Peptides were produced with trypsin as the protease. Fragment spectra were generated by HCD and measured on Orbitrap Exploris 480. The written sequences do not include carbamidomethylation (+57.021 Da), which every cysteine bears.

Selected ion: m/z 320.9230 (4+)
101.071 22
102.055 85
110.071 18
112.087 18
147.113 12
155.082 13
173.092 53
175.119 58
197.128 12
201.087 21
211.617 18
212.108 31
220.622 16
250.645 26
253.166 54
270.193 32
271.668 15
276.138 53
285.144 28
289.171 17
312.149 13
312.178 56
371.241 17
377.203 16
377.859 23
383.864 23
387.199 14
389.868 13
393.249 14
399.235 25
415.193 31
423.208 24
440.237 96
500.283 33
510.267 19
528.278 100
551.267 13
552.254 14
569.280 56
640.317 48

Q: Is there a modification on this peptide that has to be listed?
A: None to report.

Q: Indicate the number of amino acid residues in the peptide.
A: Length: 10 residues.

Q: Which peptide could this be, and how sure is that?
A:
1. LREEIAEQHR, probability 99%

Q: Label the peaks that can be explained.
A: 175.119: y1+ | 312.178: y2+ | 440.237: y3+ | 220.622: y3++ | 569.280: y4+ | 285.144: y4++ | 640.317: y5+ | 377.203: y6++ | 389.868: y9+++ | 270.193: b2+ | 399.235: b3+ | 528.278: b4+ | 423.208: y3-NH3+ | 212.108: y3-NH3++ | 551.267: y4-H2O+ | 552.254: y4-NH3+ | 276.138: y4-H2O++ | 312.149: y5-NH3++ | 253.166: b2-NH3+ | 510.267: b4-H2O+ | 371.241: a3+ | 500.283: a4+ | 173.092: int. AE-CO | 201.087: int. AE | 415.193: int. REE | 101.071: immonium Q | 102.055: immonium E | 110.071: immonium H | 112.087: immonium R-NH3

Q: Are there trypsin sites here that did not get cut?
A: 1, on the C-terminal side of R2.

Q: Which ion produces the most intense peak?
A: m/z 528.278 corresponds to b4+, i.e. the first 4 residues (LREE), charge 1+.